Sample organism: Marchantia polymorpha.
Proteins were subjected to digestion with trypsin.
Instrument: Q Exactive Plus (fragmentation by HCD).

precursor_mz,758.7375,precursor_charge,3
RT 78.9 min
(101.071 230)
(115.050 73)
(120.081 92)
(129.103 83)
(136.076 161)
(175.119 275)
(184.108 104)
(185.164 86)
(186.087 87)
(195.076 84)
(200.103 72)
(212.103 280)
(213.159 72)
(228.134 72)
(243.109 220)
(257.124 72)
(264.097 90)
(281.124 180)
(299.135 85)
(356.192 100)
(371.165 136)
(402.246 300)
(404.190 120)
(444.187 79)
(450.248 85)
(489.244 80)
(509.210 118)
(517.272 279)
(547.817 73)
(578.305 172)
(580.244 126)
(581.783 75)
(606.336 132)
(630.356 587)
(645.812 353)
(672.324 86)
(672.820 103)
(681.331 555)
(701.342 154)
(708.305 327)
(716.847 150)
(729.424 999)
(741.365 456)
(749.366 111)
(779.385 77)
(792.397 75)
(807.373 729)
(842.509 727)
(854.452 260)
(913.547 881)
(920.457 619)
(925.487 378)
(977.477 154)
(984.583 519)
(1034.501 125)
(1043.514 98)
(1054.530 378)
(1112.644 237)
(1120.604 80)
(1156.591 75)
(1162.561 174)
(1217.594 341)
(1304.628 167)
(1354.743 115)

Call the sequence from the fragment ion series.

Since the precursor at m/z 758.7375 has charge 3+, its neutral mass is 2273.191 Da.

y ions: C-terminus first, starting mass water plus a proton (19.018):
y1 175.119: +156.101 = R
y3 402.246: +227.127 = possibly A + R, or L/I + N, or Q + V (order not shown)
y4 517.272: +115.026 = D
y5 630.356: +113.084 = L/I
y6 729.424: +99.068 = V
y7 842.509: +113.085 = L/I
y8 913.547: +71.038 = A
y9 984.583: +71.036 = A
y10 1112.644: +128.061 = Q
y? 1354.743: +242.099 = possibly N + Q (order not shown)
Gap between the last y ion and the whole peptide (MH+): 919.45 = residues left unassigned

For the b series, read from the N-terminus and start from a proton (1.007):
b? 509.210: +508.203 = residues left unassigned
b? 580.244: +71.034 = A
b? 708.305: +128.061 = Q
b? 807.373: +99.068 = V
b? 920.457: +113.084 = L/I
b? 977.477: +57.020 = G
b? 1034.501: +57.024 = G
b? 1162.561: +128.060 = Q

What the steps support is [508.203]AQVLGGQQAALVLD[227.127]R; they leave the rest open. Any L could be I.

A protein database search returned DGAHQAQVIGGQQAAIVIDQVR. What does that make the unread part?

508.203 Da is DGAHQ, whose residues add up to 508.203.
227.127 Da is QV, whose residues add up to 227.127.
Total: 2273.188 Da calculated, 2273.191 Da from the precursor.

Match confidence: high, 99%
Peak labels: 101.071 [Q immonium], 115.050 [internal GG], 175.119 [y1], 185.164 [internal VI-28], 186.087 [internal GQ], 200.103 [internal QA], 213.159 [internal VI], 228.134 [internal QV], 243.109 [internal GGQ], 257.124 [internal QQ], 356.192 [internal IGGQ], 371.165 [internal GGQQ], 402.246 [y3], 404.190 [b8(2+)], 489.244 [b10(2+)], 509.210 [b5], 517.272 [y4], 547.817 [y10-18(2+)], 580.244 [b6], 581.783 [b12(2+)], 630.356 [y5], 645.812 [b13(2+)], 672.324 [b14-18(2+)], 672.820 [b14-17(2+)], 681.331 [b14(2+)], 708.305 [b7], 716.847 [b15(2+)], 729.424 [y6], 807.373 [b8], 842.509 [y7], 913.547 [y8], 920.457 [b9], 977.477 [b10], 984.583 [y9], 1034.501 [b11], 1112.644 [y10], 1162.561 [b12], 1354.743 [y13]
Probable second peptide in the scan: NPSYEALYQQFR, charge 2, m/z 758.37; its peaks: 212.103 [b2], 299.135 [b3], 450.248 [y3], 578.305 [y4], 741.365 [y5], 854.452 [y6], 925.487 [y7], 1054.530 [y8], 1217.594 [y9], 1304.628 [y10]